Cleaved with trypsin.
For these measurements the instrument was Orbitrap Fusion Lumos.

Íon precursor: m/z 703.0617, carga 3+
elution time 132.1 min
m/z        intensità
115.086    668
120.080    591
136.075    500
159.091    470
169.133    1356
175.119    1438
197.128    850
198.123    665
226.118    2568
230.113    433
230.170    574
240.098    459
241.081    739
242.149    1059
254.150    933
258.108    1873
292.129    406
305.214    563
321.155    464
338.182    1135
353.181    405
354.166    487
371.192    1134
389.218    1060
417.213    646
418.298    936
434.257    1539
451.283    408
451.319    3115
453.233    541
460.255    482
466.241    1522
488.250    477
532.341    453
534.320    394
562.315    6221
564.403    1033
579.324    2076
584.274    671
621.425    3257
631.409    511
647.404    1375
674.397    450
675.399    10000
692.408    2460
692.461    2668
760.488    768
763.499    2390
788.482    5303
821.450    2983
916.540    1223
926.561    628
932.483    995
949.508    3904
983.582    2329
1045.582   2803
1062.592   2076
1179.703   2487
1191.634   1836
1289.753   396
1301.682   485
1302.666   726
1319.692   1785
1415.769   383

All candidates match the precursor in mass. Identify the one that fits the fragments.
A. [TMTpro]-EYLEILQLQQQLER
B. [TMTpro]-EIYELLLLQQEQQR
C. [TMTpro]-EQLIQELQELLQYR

Choice C ([TMTpro]-EQLIQELQELLQYR). In terms of matched b and y ions, the counts are 2 for A, 2 for B and 17 for C.

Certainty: 0.99
Fragment assignments: 675.399 (b3+); 562.315 (b2+); 788.482 (b4+); 949.508 (y7+); 821.450 (y6+); 1045.582 (b6+); 692.408 (y5+); 579.324 (y4+); 1062.592 (y8+); 258.108 (int(QE)); 1191.634 (y9+); 1319.692 (y10+); 434.257 (b1+); 466.241 (y3+); 175.119 (y1+); 647.404 (a3+); 916.540 (b5+); 338.182 (y2+); 371.192 (int(IQE)); 242.149 (int(QL)); 932.483 (y7-NH3+); 760.488 (a4+); 1302.666 (y10-NH3+); 305.214 (tag ion); 136.075 (imm Y); 1301.682 (y10-H2O+); 321.155 (y2-NH3+); 240.098 (int(QE-H2O)); 230.113 (int(QE-CO)); 292.129 (int(QY)); 353.181 (int(IQE-H2O)); 534.320 (a2+); 1415.769 (b9+)